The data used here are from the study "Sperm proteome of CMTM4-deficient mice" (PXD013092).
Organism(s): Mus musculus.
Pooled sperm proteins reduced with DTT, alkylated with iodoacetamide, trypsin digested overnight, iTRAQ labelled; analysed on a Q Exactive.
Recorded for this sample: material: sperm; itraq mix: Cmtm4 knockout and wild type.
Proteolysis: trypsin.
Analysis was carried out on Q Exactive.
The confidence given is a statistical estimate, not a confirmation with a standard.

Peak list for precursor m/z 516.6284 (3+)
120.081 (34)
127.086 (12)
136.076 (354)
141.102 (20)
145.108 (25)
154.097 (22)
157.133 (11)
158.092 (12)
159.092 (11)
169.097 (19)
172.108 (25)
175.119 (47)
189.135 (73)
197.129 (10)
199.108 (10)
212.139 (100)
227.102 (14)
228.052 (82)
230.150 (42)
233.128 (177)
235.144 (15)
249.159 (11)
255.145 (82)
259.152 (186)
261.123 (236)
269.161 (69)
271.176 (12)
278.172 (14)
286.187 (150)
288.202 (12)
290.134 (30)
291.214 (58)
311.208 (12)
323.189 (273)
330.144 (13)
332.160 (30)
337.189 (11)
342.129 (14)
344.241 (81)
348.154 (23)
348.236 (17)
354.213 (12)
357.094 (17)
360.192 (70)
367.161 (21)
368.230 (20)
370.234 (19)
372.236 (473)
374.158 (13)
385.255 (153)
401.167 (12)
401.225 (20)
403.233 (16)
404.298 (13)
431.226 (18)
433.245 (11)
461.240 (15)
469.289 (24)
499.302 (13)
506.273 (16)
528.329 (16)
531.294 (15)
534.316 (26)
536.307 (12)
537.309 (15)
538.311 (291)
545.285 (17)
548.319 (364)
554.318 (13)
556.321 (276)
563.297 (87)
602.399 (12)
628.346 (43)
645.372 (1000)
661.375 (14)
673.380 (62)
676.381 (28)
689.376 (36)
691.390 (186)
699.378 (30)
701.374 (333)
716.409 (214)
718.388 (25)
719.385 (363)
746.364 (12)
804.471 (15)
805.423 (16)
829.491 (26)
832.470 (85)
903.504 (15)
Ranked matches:
1. [+144.1021]-NIPSYIAPYVPR[+14.0157] (90%)
PTMs: an iTRAQ 4-plex tag on the N-terminus and methylation on R12
Theoretical neutral mass: 1546.8629 Da
Cleavages seen: 11 of 11
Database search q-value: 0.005
Protein match: Alpha-N-acetylgalactosaminide alpha-2,6-sialyltransferase 2 (St6galnac2, C0J8I2)
Position in protein: 139-150
Neutral mass: 1546.863 Da
Fragment assignments: 136.076: Imm-Y | 141.102: int. AP-CO | 145.108: tag ion | 169.097: int. AP | 172.108: y1-NH3 | 189.135: y1 | 197.129: int. VP | 233.128: int. PY-CO | 259.152: b1 | 261.123: int. PY | 269.161: y2-NH3 | 286.187: y2 | 323.189: y5^2 | 330.144: int. PSY-H2O | 332.160: int. APY | 344.241: a2 | 348.154: int. PSY | 360.192: int. PYV | 368.230: y3-NH3 | 372.236: b2 | 385.255: y3 | 431.226: int. APYV | 461.240: int. IPSY | 469.289: b3 | 528.329: a4 | 531.294: y4-NH3 | 538.311: b4-H2O | 548.319: y4 | 556.321: b4 | 628.346: y5-NH3 | 645.372: y5 | 691.390: a5 | 699.378: y6-NH3 | 701.374: b5-H2O | 716.409: y6 | 719.385: b5 | 804.471: a6 | 829.491: y7 | 832.470: b6 | 903.504: b7